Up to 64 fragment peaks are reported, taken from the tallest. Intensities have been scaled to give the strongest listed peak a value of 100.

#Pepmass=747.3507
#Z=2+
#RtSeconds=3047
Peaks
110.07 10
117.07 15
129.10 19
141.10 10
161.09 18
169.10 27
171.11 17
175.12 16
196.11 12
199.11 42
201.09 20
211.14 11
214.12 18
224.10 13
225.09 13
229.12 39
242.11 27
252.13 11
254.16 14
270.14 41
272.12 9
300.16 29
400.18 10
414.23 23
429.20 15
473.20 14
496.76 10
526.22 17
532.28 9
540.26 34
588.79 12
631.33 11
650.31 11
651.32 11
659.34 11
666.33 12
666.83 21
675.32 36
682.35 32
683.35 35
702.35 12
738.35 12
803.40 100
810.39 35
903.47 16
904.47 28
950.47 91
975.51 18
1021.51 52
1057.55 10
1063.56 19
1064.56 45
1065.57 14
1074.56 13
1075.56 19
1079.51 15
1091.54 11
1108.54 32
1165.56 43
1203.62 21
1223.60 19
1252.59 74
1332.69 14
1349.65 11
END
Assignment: (+57.02)-SPSGSAFGSQENLR [fairly high]
PTMs: carbamidomethylation on the N-terminus
Monoisotopic mass: 1492.6906 Da
Matched intensity: 41%
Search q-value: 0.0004
Protein match: Dedicator of cytokinesis protein 7 (DOCK7, Q96N67)
Residues: 1430-1443
Protein's organism: Homo sapiens
Identified fragments: 803.40 y7, 950.47 y8, 1252.59 y12, 1021.51 y9, 1165.56 y11, 675.32 y13^2+, 1108.54 y10, 242.11 b2, 214.12 a2, 526.22 b6-H2O, 175.12 y1, 117.07 a1, 473.20 b5, 224.10 b2-H2O, 738.35 parent-H2O^2+, 666.33 y13-H2O^2+, 659.34 y5, 1349.65 y13, 400.18 PSGSA internal

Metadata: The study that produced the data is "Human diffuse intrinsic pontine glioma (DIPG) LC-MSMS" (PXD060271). The biological material was derived from Homo sapiens. The study examines how H3.3K27M oncohistones drive CREB5/ID1 expression to sustain stem-like states in diffuse intrinsic pontine glioma (DIPG) cells, and how CREB5 works with the chromatin remodeler BRG1. This dataset is an anti-Flag immunoprecipitation mass spectrometry experiment in DIPG cells, comparing a Flag-tagged bait with an empty vector control. The sample: material: cells; extract: anti-Flag immunoprecipitation. Protease for the digest: trypsin. Recorded with HCD fragmentation (instrument: Q Exactive HF).